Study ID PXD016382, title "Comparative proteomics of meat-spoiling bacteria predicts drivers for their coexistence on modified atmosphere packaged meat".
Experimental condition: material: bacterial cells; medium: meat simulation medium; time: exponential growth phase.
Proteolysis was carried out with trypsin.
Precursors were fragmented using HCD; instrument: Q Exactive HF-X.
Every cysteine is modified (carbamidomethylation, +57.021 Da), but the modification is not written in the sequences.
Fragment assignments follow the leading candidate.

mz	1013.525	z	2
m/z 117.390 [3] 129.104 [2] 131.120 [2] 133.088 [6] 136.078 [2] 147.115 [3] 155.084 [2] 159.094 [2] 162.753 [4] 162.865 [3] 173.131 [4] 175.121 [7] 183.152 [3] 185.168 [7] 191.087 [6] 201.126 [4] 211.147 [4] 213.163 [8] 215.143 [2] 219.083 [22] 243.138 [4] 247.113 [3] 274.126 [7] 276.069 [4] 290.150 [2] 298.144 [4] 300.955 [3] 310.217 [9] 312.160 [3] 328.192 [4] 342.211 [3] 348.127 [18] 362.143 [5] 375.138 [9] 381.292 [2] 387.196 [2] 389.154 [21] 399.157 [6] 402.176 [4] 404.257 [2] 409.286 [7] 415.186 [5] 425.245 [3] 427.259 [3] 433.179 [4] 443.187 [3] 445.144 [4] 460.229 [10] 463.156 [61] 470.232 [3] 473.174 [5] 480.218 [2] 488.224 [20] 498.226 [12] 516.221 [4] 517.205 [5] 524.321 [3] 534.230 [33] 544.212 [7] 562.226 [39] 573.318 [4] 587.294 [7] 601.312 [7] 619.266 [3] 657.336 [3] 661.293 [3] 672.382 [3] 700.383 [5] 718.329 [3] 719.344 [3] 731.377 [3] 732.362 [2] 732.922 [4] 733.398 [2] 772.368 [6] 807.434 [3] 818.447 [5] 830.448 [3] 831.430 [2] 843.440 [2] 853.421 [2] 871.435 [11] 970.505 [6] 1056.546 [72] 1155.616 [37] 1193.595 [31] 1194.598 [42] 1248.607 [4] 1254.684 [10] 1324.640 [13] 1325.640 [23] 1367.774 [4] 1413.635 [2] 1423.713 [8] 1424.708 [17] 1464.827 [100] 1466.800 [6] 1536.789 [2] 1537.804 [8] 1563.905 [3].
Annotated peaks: 175.121 [y1], 731.377 [y6], 830.448 [y7], 1056.546 [y9], 1155.616 [y10], 1254.684 [y11], 1367.774 [y12], 1464.827 [y13], 732.922 [y13^2], 1563.905 [y14], 219.083 [b2], 348.127 [b3], 463.156 [b4], 562.226 [b5], 772.368 [b7], 871.435 [b8], 970.505 [b9], 155.084 [b2-CH4SO], 399.157 [b4-CH4SO], 445.144 [b4-H2O], 498.226 [b5-CH4SO], 544.212 [b5-H2O], 807.434 [b8-CH4SO], 853.421 [b8-H2O], 191.087 [a2], 534.230 [a5], 843.440 [a8], 183.152 [internal PL-CO], 185.168 [internal LV-CO], 211.147 [internal PL], 213.163 [internal LV], 310.217 [internal VPL], 312.160 [internal DVP], 409.286 [internal VPLV], 415.186 [internal AEDV], 425.245 [internal DVPL]
Interpretation: M[Oxidation]AEDVPLVVPEVNEEALR 0.99
Modifications: oxidation on M1; Theoretical neutral mass: 2025.0089 Da; Species: Brochothrix thermosphacta
Likely also present: LCDVIVMPYDTTAEQIR, 2+, precursor 1012.51. Ions: 274.126 [b2], 389.154 [b3], 488.224 [b4], 601.312 [b5], 700.383 [b6], 818.447 [y7], 1193.595 [y10], 1324.640 [y11], 1423.713 [y12], 1536.789 [y13]